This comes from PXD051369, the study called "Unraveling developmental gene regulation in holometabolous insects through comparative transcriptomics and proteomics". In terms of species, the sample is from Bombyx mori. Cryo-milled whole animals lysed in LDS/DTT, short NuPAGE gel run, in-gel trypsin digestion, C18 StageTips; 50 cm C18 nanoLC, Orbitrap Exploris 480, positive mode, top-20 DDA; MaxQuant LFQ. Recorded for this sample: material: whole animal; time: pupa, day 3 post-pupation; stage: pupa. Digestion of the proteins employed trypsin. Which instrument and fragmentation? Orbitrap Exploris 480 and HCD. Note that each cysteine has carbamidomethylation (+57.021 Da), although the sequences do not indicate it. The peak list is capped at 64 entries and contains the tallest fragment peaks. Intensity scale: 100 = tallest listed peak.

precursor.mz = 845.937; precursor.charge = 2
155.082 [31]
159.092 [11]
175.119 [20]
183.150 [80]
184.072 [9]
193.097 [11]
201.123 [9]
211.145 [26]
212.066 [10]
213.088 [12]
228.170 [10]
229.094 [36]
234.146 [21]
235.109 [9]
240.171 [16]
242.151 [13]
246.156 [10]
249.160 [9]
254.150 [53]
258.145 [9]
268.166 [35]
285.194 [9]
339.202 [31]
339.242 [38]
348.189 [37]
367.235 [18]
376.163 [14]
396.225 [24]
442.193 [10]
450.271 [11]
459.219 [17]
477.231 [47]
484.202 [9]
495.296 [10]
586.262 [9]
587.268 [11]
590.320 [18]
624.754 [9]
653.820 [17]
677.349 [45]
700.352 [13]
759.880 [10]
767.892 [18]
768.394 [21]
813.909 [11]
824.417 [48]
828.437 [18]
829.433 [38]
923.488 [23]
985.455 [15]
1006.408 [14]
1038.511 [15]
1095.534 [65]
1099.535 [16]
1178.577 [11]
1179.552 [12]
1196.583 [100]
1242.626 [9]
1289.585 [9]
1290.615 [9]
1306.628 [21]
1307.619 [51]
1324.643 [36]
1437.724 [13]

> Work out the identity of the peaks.
234.15 = y2, 348.19 = y3, 477.23 = y4, 590.32 = y5, 677.35 = y6, 824.42 = y7, 923.49 = y8, 1038.51 = y9, 1095.53 = y10, 1196.58 = y11, 1324.64 = y12, 1437.72 = y13, 767.89 = y14^2, 254.15 = b3, 367.24 = b4, 495.30 = b5, 768.39 = b8, 459.22 = y4-H2O, 1178.58 = y11-H2O, 1179.55 = y11-NH3, 1306.63 = y12-H2O, 1307.62 = y12-NH3, 653.82 = y12-H2O^2, 339.24 = a4, 155.08 = int(GP), 183.15 = int(PL-CO), 201.12 = int(SI), 211.15 = int(PL), 235.11 = int(FS), 242.15 = int(LQ), 268.17 = int(GPL), 339.20 = int(PLQ), 396.23 = int(GPLQ)

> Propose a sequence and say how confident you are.
VGPLQTGDVFSIENSK
How sure: very high

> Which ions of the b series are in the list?
b3, b4, b5 and b8.

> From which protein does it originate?
Testin (101739510, A0A8R2APU5), residues 193 to 208.